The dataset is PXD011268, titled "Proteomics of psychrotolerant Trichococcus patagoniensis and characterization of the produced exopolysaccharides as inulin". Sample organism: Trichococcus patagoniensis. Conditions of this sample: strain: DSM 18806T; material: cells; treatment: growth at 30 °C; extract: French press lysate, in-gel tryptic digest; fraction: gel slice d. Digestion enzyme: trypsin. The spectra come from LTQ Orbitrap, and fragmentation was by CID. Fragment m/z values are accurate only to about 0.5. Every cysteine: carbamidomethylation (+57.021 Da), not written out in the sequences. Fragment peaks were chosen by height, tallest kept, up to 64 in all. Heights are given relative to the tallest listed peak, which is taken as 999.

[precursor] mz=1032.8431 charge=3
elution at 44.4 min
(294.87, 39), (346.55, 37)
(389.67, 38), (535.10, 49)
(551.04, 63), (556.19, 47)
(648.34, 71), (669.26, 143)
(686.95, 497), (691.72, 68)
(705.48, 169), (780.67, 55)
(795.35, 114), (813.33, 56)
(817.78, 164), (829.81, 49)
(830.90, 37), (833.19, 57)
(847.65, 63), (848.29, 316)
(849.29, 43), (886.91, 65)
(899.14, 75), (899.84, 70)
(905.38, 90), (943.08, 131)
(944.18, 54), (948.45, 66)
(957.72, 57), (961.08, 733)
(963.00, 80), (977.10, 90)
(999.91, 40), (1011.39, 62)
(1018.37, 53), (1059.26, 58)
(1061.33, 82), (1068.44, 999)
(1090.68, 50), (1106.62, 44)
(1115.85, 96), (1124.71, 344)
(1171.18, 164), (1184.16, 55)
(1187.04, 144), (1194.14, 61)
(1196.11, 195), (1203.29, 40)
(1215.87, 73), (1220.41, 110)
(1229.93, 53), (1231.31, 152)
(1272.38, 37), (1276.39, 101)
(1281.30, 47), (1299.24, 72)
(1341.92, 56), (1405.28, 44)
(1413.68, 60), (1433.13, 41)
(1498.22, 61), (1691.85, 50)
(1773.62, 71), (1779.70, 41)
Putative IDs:
1. SNLVMM(ox)GVLPLQYQTGQDAESLGLDGSEK - 0.75
2. SNLVM(ox)MGVLPLQYQTGQDAESLGLDGSEK - 0.25
Source protein: Aconitate hydratase (C8U37_101223, A0A2T5IRD3)
Ions assigned, taking the likeliest candidate: 535.10 is y5; 648.34 is y6; 705.48 is y7; 905.38 is y9; 1220.41 is y12; 817.78 is y16^2; 899.14 is y17^2; 963.00 is y18^2; 1068.44 is y20^2; 1124.71 is y21^2; 1276.39 is y24^2; 1341.92 is y25^2; 848.29 is b8; 961.08 is b9; 1691.85 is b15; 1779.70 is y17-H2O; 1115.85 is y21-H2O^2; 1194.14 is y23-H2O^2; 849.29 is b8 iso1